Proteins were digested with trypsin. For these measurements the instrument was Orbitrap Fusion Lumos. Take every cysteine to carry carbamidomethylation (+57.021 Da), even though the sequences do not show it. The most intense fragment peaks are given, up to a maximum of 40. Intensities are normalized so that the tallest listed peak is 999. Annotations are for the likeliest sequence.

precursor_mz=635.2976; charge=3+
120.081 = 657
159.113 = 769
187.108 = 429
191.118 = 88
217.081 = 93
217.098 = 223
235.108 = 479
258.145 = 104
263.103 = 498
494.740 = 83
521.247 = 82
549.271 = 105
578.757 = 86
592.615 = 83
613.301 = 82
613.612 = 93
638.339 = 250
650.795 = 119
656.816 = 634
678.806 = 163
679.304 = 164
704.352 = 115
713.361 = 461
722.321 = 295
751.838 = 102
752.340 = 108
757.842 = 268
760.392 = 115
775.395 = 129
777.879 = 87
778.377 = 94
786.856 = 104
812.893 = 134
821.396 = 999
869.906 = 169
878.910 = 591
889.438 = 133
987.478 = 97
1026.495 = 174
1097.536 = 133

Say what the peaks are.
120.081 imm. F
217.081 int(SE)
235.108 a2
258.145 y2-H2O
263.103 b2
549.271 y9++
613.301 y10++
656.816 y11++
704.352 y12-H2O++
713.361 y12++
760.392 y6
777.879 y13++
778.377 y13++ isotope
821.396 y14++
869.906 y15-H2O++
878.910 y15++
889.438 y7
1026.495 y8
1097.536 y9

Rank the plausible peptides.
FDSELSQAHEEAQREK (confidence 99%)

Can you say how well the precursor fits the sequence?
The theoretical value, m/z 635.2975, yields a relative error of +0.1 ppm.

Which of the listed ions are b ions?
b2.